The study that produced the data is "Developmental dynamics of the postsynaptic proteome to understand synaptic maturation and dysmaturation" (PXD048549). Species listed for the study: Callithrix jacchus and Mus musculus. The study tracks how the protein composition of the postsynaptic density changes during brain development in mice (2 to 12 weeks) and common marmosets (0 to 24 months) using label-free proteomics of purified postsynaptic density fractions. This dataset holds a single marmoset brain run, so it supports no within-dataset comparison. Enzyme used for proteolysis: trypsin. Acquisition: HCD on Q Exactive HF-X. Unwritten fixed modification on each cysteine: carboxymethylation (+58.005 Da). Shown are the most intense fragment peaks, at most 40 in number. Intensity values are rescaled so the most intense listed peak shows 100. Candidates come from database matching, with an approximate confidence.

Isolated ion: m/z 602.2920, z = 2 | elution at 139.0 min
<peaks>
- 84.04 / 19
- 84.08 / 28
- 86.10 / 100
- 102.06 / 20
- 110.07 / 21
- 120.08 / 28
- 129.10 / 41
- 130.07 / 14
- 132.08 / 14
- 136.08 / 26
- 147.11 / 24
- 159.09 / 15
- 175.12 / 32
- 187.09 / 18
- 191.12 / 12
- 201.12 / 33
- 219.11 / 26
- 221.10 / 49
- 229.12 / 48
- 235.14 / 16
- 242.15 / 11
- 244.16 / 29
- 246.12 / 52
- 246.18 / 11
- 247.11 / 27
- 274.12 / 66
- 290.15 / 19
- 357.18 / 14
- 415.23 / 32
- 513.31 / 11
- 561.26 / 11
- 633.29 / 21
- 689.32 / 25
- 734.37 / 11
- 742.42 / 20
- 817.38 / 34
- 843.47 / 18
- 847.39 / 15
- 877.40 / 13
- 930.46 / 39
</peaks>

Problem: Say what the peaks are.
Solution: 175.12 is y1, 561.26 is y4, 689.32 is y5, 817.38 is y6, 930.46 is y7, 274.12 is b2, 246.12 is a2, 84.04 is Imm-E-18, 86.10 is Imm-L/I, 102.06 is Imm-E, 159.09 is Imm-W

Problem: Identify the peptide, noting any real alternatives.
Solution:
1. SWLQQEQER (almost certain)
Probably mixed in: FAAATGATPIAGR, 2+, precursor 602.33. Ions: 219.11 is b2, 290.15 is b3, 513.31 is y5, 742.42 is y8, 843.47 is y9